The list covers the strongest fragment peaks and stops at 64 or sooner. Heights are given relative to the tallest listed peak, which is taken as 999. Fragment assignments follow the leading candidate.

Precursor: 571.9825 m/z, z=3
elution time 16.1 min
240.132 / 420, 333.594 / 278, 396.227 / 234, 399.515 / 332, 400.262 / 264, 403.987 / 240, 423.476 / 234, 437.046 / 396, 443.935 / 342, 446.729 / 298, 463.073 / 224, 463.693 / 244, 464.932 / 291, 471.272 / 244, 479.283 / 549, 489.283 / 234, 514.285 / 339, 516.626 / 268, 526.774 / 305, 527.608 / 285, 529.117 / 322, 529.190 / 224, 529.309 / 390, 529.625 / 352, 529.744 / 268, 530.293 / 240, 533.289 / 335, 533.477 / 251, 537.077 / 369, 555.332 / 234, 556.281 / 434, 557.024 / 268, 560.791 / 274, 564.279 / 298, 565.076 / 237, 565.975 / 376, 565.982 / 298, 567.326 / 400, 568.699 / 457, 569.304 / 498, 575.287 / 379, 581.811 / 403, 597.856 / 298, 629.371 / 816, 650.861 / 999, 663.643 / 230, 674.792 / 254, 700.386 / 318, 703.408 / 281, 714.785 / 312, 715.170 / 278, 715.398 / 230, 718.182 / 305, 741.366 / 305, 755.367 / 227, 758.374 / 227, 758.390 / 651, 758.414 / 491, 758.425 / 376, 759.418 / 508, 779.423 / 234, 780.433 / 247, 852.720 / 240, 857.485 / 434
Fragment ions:
y5	629.371
y6 +E	758.414
y7 +V	857.485
y11^2	650.861
y13^2 +EK	779.423
b7	758.390
b4-18	396.227
b7-17	741.366
parent-18^3	565.975
Potential peptides:
1. GVEKMVNVVEKRPTQ (90%)
PTMs: none
Formula: C73H128N22O23S
Calculated monoisotopic mass: 1712.9243 Da
Mass error: +0.8 ppm
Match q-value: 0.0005
Order not fixed by the main ion series: G1-V2, E3-K4, M5-N7, K11-Q15

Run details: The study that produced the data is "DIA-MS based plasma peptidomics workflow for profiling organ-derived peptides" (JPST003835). This one is from Mus musculus. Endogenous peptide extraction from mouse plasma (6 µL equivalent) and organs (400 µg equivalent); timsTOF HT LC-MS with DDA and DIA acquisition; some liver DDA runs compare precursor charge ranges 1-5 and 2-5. Experimental condition: material: cerebellum; extract: endogenous peptide extract. Keep in mind that nobody digested this sample with a protease before measuring it. The experiment used timsTOF HT as its mass spectrometer.